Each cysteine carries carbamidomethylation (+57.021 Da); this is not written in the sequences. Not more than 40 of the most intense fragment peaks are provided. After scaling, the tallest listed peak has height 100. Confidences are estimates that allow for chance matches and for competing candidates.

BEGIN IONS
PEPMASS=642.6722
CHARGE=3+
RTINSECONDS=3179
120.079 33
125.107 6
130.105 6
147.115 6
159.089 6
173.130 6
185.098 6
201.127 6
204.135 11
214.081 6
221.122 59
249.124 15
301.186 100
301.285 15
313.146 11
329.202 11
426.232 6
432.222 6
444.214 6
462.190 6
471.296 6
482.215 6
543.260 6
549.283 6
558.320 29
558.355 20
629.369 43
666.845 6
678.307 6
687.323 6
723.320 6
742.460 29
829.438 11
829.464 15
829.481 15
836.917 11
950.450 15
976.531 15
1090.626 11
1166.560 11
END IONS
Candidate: TFSGSVSGINFSLASGLPGK, firm
Elemental formula: C86H136N22O28; Calculated mass: 1924.9894 Da; Bonds covered: 12 of 19; Source protein: Non-specific lipid-transfer protein (NLTP2_0, A0A438DZR8); Position in protein: 81-100; Organism: Vitis vinifera; Measured neutral mass: 1924.995 Da
Peak labels:
147.115 → y1
204.135 → y2
301.186 → y3
471.296 → y5
558.320 → y6
629.369 → y7
742.460 → y8
829.481 → y9
976.531 → y10
1090.626 → y11
249.124 → b2
723.320 → b8
950.450 → b10
462.190 → b5-18
1166.560 → b12-18
221.122 → a2
173.130 → int. SL-28
201.127 → int. SL
432.222 → int. GINF
120.079 → imm(F)

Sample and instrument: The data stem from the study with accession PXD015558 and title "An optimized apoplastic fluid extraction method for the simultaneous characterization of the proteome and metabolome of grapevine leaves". Organism(s): Vitis vinifera. Sample conditions: material: leaf apoplastic fluid; extract: apoplastic proteins, methanol/ammonium acetate precipitated, in-gel trypsin digest. The proteins had been digested by trypsin. The experiment used TripleTOF 6600 as its mass spectrometer.